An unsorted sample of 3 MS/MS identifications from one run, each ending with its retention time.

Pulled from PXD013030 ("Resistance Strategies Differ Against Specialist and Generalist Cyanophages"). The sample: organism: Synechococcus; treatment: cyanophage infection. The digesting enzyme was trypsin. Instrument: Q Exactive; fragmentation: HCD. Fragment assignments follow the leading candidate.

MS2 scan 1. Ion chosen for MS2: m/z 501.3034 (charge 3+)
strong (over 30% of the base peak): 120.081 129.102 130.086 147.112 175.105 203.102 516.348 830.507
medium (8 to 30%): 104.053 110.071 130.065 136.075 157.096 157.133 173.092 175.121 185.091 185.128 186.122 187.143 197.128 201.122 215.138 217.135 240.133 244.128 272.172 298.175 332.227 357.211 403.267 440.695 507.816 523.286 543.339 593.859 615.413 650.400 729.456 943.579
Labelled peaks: y1-H2O at 129.102, y1-NH3 at 130.086, y1 at 147.112, AI-CO internal at 157.133, TA internal at 173.092, a2 at 175.105, b2-H2O at 185.091, AI internal at 185.128, TL-CO internal at 187.143, TL-H2O internal at 197.128, b2 at 203.102, TL internal at 215.138, TAA internal at 244.128, b3-H2O at 298.175, y2 at 332.227, LTAA internal at 357.211, y3 at 403.267, y9^2 at 507.816, y4 at 516.348, y10^2 at 543.339, y11^2 at 593.859, y5 at 615.413, y12^2 at 650.400, y6 at 729.456, y7 at 830.507
Peptide matches:
1. TTLTAAITNVLAK(cam)K (90%)
Eluted at 189.5 min

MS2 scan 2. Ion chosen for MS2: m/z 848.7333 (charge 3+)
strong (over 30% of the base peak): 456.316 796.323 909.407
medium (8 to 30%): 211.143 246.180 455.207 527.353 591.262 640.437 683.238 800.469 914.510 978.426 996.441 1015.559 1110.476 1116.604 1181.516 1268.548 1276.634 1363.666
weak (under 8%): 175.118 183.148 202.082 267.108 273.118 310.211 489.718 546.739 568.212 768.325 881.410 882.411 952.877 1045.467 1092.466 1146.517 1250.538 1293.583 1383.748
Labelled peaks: PI-CO internal at 183.148, SN internal at 202.082, PI internal at 211.143, y2 at 246.180, b2 at 267.108, SNA internal at 273.118, PIV internal at 310.211, b7^2 at 455.207, y4 at 456.316, b8-H2O^2 at 489.718, y5 at 527.353, b9-H2O^2 at 546.739, b4 at 568.212, b10^2 at 591.262, y6 at 640.437, b5 at 683.238, a6 at 768.325, b6 at 796.323, y7 at 800.469, a7 at 881.410, b7 at 909.407, y8 at 914.510, b16^2 at 952.877, b8-H2O at 978.426, b8 at 996.441, y9 at 1015.559, b9-H2O at 1092.466, b9 at 1110.476, y10 at 1116.604, b10 at 1181.516, b11-H2O at 1250.538, b11 at 1268.548, y11 at 1276.634, y12 at 1363.666
Peptide matches:
1. HEDWN(deam)ILSNASC(cam)TTNC(cam)LAPIVK (99%)
Eluted at 195.3 min

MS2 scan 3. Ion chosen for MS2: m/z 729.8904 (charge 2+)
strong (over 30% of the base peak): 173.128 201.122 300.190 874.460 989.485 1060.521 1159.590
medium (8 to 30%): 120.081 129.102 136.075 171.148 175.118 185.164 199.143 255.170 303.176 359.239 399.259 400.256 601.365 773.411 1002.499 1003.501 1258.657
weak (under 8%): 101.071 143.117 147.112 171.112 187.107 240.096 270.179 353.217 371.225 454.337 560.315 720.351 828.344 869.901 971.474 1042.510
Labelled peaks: VA-CO internal at 143.117, VA internal at 171.112, VV-CO internal at 171.148, a2 at 173.128, y1 at 175.118, VV internal at 199.143, b2 at 201.122, VVA internal at 270.179, b3 at 300.190, y3 at 359.239, b4 at 399.259, y5 at 601.365, y7 at 773.411, y8 at 874.460, y9-H2O at 971.474, y9 at 989.485, y10-H2O at 1042.510, y10 at 1060.521, y11 at 1159.590, y12 at 1258.657
Peptide matches:
1. TVVVADTGDLEAIR (99%)
Eluted at 152.8 min